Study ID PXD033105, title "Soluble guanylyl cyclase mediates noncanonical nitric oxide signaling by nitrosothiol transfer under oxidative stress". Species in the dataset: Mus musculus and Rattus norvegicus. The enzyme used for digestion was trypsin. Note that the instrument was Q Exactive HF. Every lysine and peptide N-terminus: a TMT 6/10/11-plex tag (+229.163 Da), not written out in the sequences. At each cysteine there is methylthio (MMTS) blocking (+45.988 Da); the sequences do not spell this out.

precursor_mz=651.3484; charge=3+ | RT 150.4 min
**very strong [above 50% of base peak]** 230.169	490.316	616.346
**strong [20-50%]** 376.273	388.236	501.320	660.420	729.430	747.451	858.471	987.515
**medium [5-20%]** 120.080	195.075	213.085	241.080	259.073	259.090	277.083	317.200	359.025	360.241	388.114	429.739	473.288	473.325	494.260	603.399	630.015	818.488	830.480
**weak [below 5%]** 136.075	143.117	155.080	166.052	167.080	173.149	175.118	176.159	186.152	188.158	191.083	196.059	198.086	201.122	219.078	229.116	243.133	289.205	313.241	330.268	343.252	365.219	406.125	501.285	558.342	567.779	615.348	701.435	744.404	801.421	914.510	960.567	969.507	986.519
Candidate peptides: {"SAIDLEEM[+15.9949]ASGLNK": 0.99}
Modified residues: oxidation on M8
Error: -5.3 ppm
Backbone bonds with an ion: 13 of 13
Observed mass: 1951.023 Da
Order taken from the database: none
Labelled peaks: [(191.083, "int M[+15.9949]A-CO"), (201.122, "int ID-CO"), (219.078, "int M[+15.9949]A"), (229.116, "int ID"), (230.169, "intact tag"), (241.080, "int EE-H2O"), (243.133, "int LE"), (259.073, "int EM[+15.9949]-H2O"), (259.090, "int EE"), (277.083, "int EM[+15.9949]"), (289.205, "a1"), (317.200, "b1"), (360.241, "a2"), (376.273, "y1"), (388.114, "int EEM[+15.9949]-H2O"), (388.236, "b2"), (406.125, "int EEM[+15.9949]"), (473.288, "y2-NH3"), (473.325, "a3"), (490.316, "y2"), (501.320, "b3"), (603.399, "y3"), (616.346, "b4"), (630.015, "precursor-CH4SO^3+"), (660.420, "y4"), (701.435, "a5"), (729.430, "b5"), (747.451, "y5"), (818.488, "y6"), (830.480, "a6"), (858.471, "b6"), (969.507, "b7-H2O"), (987.515, "b7")]